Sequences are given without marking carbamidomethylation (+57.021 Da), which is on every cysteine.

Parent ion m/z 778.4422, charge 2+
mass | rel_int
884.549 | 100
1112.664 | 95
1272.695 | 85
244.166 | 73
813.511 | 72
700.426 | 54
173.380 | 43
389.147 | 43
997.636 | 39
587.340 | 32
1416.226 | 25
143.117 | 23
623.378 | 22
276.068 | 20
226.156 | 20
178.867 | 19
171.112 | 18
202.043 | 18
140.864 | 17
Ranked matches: {"GLLCDLALLETLPK": "confident, 99%"}
Calculated monoisotopic mass: 1554.8691 Da | Backbone bonds with an ion: 9 of 13 | From protein: 3-dehydroquinate synthase (aroB, A0A0D8FR81) | Taxon: Ferrimicrobium acidiphilum | Precursor neutral mass: 1554.870 Da
Labelled peaks:
143.117: a2
171.112: b2
226.156: y2-H2O
244.166: y2
276.068: int. CD
389.147: int. LCD
587.340: y5
700.426: y6
813.511: y7
884.549: y8
997.636: y9
1112.664: y10
1272.695: y11

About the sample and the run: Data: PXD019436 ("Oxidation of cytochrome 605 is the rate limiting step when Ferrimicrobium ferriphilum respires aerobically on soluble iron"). The biological source of the sample is Ferrimicrobium acidiphilum DSM 19497. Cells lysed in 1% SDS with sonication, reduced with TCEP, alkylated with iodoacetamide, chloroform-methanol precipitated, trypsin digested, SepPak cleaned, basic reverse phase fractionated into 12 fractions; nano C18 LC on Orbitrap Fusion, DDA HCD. Recorded for this sample: strain: DSM 19497; material: cells. Cleavage enzyme: trypsin. Setup: Orbitrap Fusion, HCD.